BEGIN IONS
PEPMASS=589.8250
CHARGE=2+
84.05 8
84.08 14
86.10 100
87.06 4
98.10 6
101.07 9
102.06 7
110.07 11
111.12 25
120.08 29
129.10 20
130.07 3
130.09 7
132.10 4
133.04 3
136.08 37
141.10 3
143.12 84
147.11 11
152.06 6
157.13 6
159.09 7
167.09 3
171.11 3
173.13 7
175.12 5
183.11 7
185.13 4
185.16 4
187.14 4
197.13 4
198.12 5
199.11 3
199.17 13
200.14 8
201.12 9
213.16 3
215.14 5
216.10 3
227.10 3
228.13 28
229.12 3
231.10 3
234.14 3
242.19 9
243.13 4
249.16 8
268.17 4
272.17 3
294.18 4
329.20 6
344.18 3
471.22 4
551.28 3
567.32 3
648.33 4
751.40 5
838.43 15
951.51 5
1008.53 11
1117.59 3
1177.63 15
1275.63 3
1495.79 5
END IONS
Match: (+57.02)-LGISSLQEFK 90%
Formula: C53H87N13O17; Precursor mass error: +1.0 ppm; Explained intensity: 60%; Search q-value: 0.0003; From protein: Tumor protein D52 (Tpd52, Q62393); Location: 110-119; Species: Mus musculus; Observed mass: 1177.635 Da
Peaks accounted for: 86.10 (immonium L/I) | 143.12 (a1) | 120.08 (immonium F) | 228.13 (b2) | 129.10 (y1-H2O) | 838.43 (y7) | 84.08 (immonium K-NH3) | 147.11 (y1) | 1008.53 (y9) | 101.07 (immonium Q) | 201.12 (int. IS) | 84.05 (immonium E-H2O) | 200.14 (a2) | 130.09 (y1-NH3) | 102.06 (immonium E) | 183.11 (int. IS-H2O) | 173.13 (int. IS-CO) | 951.51 (y8) | 751.40 (y6) | 294.18 (y2) | 551.28 (y4) | 171.11 (b1)

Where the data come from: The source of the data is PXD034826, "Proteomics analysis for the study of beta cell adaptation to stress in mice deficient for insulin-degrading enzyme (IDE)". Sample from Mus musculus. Recorded for this sample: strain: NOD; material: pancreatic islets. The digest was prepared with trypsin. Data acquired on timsTOF. Charge deconvolution was applied to those fragments whose charge was readable.